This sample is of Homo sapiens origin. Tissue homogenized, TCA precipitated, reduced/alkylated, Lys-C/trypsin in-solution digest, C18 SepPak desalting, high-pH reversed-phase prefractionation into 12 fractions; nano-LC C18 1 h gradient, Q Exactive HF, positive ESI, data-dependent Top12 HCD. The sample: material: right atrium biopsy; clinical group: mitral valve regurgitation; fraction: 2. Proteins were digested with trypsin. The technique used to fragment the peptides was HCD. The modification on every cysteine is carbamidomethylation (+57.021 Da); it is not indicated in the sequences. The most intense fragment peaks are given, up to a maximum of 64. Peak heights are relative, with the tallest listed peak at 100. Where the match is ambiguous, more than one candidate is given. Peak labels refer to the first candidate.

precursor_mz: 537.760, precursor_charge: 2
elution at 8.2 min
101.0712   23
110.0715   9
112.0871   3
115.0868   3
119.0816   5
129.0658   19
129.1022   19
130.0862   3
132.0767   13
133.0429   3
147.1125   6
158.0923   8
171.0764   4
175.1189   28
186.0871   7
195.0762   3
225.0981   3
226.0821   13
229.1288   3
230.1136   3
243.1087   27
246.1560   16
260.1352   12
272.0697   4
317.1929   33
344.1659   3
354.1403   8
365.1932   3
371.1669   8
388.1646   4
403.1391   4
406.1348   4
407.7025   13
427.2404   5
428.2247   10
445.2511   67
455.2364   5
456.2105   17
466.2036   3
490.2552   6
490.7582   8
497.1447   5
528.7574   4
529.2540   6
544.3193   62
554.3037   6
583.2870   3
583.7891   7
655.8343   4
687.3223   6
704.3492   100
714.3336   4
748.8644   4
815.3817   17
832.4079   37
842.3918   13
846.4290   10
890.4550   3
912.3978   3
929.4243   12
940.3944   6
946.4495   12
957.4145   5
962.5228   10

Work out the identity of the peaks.
* 175.12 = y1 +R
* 246.16 = y2 +A
* 317.19 = y3 +A
* 445.25 = y4 +Q
* 544.32 = y5 +V
* 704.35 = y6 +C
* 832.41 = y7 +Q
* 946.45 = y8 +N
* 129.07 = b2 +GA
* 243.11 = b3 +N
* 371.17 = b4 +Q
* 158.09 = y1-NH3
* 229.13 = y2-NH3
* 427.24 = y4-H2O
* 428.22 = y4-NH3
* 687.32 = y6-NH3
* 344.17 = y6-NH3++
* 815.38 = y7-NH3
* 929.42 = y8-NH3
* 225.10 = b3-H2O
* 226.08 = b3-NH3
* 354.14 = b4-NH3
* 101.07 = a2
* 528.76 = p-H2O++
* 186.09 = int(AN)
* 388.16 = int(QCV)
* 403.14 = int(NQC)
* 112.09 = imm(R-NH3)
* 133.04 = imm(C(cam))

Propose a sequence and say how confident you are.
GANQCVQAAR
Confidence: 99%

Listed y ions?
y1, y2, y3, y4, y5, y6, y7 and y8.